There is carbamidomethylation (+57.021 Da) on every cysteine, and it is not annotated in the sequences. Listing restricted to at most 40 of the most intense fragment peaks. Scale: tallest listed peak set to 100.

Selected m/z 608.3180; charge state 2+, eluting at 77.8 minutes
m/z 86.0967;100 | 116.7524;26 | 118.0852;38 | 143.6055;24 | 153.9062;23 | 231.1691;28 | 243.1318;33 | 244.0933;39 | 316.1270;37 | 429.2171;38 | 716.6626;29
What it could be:
1. GDAAPM(ox)AIIELV	0.90
Formula: C53H90N12O18S
Theoretical neutral mass: 1214.6217 Da
Protein match: Large ribosomal subunit protein bL17 (rplQ, Q97ST6)
Species: Streptococcus pneumoniae
Measured neutral mass: 1214.621 Da
Order not shown by the fragments: G1-A3, A4-E10
Marked peaks: Imm-L/I = 86.0967, y1 = 118.0852, y2 = 231.1691, int IE = 243.1318, b3 = 244.0933, int PM(ox)AI = 429.2171

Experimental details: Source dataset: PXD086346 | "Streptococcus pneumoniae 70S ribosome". The sample was taken from Streptococcus pneumoniae TIGR4. Purified 70S ribosomes were lysed in LDS buffer with nuclease. 20 µg of protein was run partway into a 10% Bis-Tris gel and Coomassie stained. Each lane was cut into three slices and digested with trypsin. LC-MS/MS on a Q Exactive HF. Sample conditions: strain: TIGR4; material: purified 70S ribosome; genotype: wild type; extract: in-gel trypsin digest, three gel slices. The protease here was trypsin. Measured on Q Exactive HF.